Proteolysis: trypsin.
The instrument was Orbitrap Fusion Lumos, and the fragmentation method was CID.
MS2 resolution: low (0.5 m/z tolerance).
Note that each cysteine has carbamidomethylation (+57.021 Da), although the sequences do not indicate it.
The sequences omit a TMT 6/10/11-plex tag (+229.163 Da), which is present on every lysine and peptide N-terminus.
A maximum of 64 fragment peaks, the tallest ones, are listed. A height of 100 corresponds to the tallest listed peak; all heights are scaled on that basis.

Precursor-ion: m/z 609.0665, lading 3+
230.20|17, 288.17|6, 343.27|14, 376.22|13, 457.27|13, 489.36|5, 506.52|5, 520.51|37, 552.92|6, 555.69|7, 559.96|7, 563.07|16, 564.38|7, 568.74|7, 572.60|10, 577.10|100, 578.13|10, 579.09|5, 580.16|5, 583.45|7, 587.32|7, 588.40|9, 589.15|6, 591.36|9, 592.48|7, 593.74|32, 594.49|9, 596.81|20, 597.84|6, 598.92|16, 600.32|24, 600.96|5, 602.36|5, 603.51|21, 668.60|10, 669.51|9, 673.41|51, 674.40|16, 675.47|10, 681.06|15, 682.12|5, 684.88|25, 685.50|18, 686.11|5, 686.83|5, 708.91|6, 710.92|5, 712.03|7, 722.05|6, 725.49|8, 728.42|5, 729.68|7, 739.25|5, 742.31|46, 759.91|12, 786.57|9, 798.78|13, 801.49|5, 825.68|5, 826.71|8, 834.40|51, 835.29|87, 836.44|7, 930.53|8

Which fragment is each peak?
376.22  y1
489.36  y2
673.41  y4
786.57  y5
572.60  y6^2
684.88  y8^2
742.31  y9^2
343.27  b1
457.27  b2
520.51  b5^2
577.10  b6^2
725.49  b9^2
674.40  y4 13C

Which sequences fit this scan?
INPQKLPSLK
Chance of being right: 99%